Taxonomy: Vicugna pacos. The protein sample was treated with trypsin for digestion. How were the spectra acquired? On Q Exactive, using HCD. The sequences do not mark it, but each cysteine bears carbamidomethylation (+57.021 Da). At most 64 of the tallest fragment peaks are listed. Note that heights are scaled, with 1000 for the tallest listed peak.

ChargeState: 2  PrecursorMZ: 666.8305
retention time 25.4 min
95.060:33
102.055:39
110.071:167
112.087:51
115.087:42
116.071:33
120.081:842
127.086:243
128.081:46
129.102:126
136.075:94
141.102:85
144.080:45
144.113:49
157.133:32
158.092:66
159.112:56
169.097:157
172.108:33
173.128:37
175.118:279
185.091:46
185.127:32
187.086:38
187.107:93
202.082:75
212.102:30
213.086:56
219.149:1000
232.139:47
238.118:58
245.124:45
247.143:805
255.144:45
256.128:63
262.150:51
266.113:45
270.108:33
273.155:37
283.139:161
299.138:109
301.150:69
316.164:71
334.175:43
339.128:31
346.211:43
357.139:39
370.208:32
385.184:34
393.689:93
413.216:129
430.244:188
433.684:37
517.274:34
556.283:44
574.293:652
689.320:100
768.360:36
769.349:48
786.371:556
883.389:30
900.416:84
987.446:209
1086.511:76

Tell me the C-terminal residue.
It is arginine (R).

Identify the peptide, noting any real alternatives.
VFVSNPDGSPASR (very strong, 99%)

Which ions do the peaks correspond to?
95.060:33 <unassigned>
102.055:39 <unassigned>
110.071:167 <unassigned>
112.087:51 <Imm-R-NH3>
115.087:42 <unassigned>
116.071:33 <unassigned>
120.081:842 <Imm-F>
127.086:243 <unassigned>
128.081:46 <unassigned>
129.102:126 <unassigned>
136.075:94 <unassigned>
141.102:85 <int. PA-CO>
144.080:45 <unassigned>
144.113:49 <unassigned>
157.133:32 <unassigned>
158.092:66 <y1-NH3>
159.112:56 <int. VS-CO>
169.097:157 <int. PA>
172.108:33 <unassigned>
173.128:37 <unassigned>
175.118:279 <y1>
185.091:46 <int. SP>
185.127:32 <unassigned>
187.086:38 <unassigned>
187.107:93 <int. VS>
202.082:75 <int. SN>
212.102:30 <int. NP>
213.086:56 <int. PD>
219.149:1000 <a2>
232.139:47 <unassigned>
238.118:58 <int. SPA-H2O>
245.124:45 <y2-NH3>
247.143:805 <b2>
255.144:45 <unassigned>
256.128:63 <int. SPA>
262.150:51 <y2>
266.113:45 <unassigned>
270.108:33 <int. PDG>
273.155:37 <unassigned>
283.139:161 <int. VSN-H2O>
299.138:109 <unassigned>
301.150:69 <int. VSN>
316.164:71 <y3-NH3>
334.175:43 <int. FVS>
339.128:31 <unassigned>
346.211:43 <b3>
357.139:39 <int. PDGS>
370.208:32 <unassigned>
385.184:34 <unassigned>
393.689:93 <y8²⁺>
413.216:129 <y4-NH3>
430.244:188 <y4>
433.684:37 <unassigned>
517.274:34 <y5>
556.283:44 <y6-H2O>
574.293:652 <y6>
689.320:100 <y7>
768.360:36 <y8-H2O>
769.349:48 <y8-NH3>
786.371:556 <y8>
883.389:30 <y9-NH3>
900.416:84 <y9>
987.446:209 <y10>
1086.511:76 <y11>

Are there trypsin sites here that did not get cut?
Count: 0.